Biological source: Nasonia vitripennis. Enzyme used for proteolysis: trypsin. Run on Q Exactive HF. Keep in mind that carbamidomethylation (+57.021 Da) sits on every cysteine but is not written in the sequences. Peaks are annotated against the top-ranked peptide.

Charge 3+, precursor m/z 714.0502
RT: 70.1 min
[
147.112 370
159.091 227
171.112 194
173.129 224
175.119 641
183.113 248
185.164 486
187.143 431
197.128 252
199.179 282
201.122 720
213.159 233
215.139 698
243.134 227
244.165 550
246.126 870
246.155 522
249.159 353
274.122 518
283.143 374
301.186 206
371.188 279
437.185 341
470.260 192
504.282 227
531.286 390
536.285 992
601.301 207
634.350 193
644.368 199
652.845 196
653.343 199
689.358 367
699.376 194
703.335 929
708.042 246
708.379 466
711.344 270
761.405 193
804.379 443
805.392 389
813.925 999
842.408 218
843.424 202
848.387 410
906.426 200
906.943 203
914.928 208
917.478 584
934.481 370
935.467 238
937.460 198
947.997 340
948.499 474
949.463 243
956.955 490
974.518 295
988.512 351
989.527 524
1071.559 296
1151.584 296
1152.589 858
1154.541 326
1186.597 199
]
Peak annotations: y1 = 175.119 | y2 = 246.155 | b7 = 711.344 | b17^2+ = 947.997 | y10-NH3 = 1186.597 | b18-H2O^2+ = 974.518 | precursor-H2O^3+ = 708.042 | precursor-NH3^3+ = 708.379 | b17^2+ 13C = 948.499
Top hit: GPVREGDLLTLLESEREAR
Conf.: toss-up
Precursor neutral mass: 2139.129 Da